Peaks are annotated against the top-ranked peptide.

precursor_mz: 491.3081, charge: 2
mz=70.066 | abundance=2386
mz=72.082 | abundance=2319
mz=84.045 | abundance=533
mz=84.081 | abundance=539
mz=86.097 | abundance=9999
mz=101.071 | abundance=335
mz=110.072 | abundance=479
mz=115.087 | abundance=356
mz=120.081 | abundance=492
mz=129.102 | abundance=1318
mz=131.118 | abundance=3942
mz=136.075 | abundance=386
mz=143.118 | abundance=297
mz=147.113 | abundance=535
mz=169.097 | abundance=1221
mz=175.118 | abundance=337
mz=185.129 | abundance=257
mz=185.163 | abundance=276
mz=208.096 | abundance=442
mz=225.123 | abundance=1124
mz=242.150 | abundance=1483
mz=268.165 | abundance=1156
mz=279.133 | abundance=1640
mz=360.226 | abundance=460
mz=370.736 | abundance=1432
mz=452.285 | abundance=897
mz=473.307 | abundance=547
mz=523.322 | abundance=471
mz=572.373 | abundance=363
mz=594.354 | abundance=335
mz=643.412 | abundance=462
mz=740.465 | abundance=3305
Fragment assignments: 147.11 -> y1 +K, 360.23 -> y4 +AAA, 473.31 -> y5 +L, 572.37 -> y6 +V, 643.41 -> y7 +A, 740.47 -> y8 +P, 370.74 -> y8 2+, 242.15 -> b2 +LQ, 129.10 -> y1-H2O, 225.12 -> b2-NH3, 169.10 -> internal PA, 185.13 -> internal LA, 268.17 -> internal PAV, 452.29 -> internal PAVLA, 523.32 -> internal PAVLAA, 70.07 -> imm P, 72.08 -> imm V, 84.05 -> imm Q-NH3, 84.08 -> imm K-NH3, 86.10 -> imm L/I, 101.07 -> imm Q
Hits:
* LQPAVLAAAK: confident, 99%
Modifications: none
Calculated mass: 980.6019 Da
Matched intensity: 78%
Bond coverage: 6 of 9
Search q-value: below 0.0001
Protein: Histidinol dehydrogenase (hisD, Q9A5V1)
Protein positions: 165-174
Residues whose order the peaks leave open: L1-Q2

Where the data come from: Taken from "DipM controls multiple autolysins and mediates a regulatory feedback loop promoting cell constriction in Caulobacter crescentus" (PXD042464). Biological source: Caulobacter vibrioides. Conditions of this sample: strain: NA1000 derivative; material: cells; extract: anti-FLAG co-immunoprecipitation after formaldehyde crosslinking. Proteins were subjected to digestion with trypsin. Data were collected with HCD fragmentation on Q Exactive Plus.